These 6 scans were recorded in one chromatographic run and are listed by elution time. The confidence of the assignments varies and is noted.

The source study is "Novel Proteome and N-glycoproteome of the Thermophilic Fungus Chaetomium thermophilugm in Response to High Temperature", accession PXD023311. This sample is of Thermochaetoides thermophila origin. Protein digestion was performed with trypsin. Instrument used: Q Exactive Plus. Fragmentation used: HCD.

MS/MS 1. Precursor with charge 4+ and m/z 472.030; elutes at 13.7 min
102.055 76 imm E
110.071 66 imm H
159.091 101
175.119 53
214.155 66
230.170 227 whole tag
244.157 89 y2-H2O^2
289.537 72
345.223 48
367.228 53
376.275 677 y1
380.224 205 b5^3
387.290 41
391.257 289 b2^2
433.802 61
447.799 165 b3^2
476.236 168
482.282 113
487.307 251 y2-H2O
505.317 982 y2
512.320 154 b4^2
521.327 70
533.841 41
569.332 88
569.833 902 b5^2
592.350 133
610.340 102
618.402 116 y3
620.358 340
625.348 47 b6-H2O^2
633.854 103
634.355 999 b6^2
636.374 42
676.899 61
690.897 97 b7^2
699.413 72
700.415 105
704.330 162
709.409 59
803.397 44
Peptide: (tmt)-H(cam)K(tmt)IEDELEK(tmt), 0.70 / another sequence or form, 0.30

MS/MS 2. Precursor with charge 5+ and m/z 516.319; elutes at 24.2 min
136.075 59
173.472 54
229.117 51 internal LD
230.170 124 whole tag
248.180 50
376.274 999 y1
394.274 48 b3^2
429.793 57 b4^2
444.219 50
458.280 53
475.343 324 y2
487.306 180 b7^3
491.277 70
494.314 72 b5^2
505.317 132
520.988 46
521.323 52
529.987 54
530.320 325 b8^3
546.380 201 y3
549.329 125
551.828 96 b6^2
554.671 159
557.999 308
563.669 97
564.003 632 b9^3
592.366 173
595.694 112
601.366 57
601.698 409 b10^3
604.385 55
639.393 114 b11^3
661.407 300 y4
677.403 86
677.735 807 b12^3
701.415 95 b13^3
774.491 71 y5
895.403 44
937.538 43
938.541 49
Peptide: (tmt)-K(tmt)ISAEDK(tmt)ETILDAVK(tmt) via the M+1 peak, 0.99

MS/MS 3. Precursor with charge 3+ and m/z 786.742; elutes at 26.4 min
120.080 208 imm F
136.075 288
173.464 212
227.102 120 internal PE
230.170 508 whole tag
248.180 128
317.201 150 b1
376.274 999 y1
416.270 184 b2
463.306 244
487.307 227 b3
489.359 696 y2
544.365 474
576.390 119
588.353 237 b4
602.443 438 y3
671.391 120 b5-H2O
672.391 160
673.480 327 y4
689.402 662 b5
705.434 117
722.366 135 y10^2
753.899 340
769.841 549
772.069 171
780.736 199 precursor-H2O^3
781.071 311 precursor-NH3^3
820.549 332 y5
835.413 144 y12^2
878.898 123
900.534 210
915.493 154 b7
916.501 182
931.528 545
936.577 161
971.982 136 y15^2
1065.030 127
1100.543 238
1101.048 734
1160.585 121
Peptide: (tmt)-SVATTPENENEDFALLK(tmt) + a sodium ion in place of a proton (+21.982 Da) (site open), 0.90

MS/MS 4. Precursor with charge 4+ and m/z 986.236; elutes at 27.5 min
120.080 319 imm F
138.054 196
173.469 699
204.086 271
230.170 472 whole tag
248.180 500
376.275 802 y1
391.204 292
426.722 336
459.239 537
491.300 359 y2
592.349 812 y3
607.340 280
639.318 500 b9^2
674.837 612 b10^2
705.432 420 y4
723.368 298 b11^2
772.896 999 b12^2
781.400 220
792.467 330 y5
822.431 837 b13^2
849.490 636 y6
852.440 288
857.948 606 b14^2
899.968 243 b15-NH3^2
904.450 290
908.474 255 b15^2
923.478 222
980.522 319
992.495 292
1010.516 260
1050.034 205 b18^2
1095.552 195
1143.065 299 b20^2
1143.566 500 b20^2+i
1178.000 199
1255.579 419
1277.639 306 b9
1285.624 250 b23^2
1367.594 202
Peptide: (tmt)-RLETFGDNDAPVVATGPEGEIDGVC(cam)DM(ox)GSLTDK(tmt) via the M+2 peak, 0.85 / another sequence or form, 0.15

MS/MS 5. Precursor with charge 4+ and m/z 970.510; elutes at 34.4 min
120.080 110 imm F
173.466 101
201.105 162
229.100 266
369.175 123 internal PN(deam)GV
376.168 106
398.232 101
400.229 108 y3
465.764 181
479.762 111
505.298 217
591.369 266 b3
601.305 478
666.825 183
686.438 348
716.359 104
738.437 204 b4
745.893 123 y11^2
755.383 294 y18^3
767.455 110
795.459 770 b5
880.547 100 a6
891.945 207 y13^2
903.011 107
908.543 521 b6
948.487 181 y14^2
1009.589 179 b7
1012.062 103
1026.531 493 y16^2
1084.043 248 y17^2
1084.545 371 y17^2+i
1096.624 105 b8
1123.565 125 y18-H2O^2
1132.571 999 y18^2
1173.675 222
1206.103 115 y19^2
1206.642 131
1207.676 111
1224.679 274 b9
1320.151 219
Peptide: (tmt)-TFIFGITSQPM(ox)FPN(deam)GVIYEGVDEFEGK(tmt)PQR, 0.90

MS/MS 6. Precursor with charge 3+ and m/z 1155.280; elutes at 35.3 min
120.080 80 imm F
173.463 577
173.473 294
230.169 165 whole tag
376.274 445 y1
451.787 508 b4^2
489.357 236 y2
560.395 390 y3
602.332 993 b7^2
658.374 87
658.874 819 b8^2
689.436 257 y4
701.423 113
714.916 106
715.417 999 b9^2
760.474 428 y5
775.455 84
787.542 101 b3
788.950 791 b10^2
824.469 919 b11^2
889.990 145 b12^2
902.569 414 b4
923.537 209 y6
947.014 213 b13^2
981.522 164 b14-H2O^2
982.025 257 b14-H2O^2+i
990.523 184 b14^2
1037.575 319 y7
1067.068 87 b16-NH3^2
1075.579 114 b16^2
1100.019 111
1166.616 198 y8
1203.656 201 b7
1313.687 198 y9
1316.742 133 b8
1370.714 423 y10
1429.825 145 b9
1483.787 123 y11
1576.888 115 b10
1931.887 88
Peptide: (tmt)-K(tmt)TVN(deam)GEDILFAMNSLGFENYAEALK(tmt) via the M+1 peak, 0.90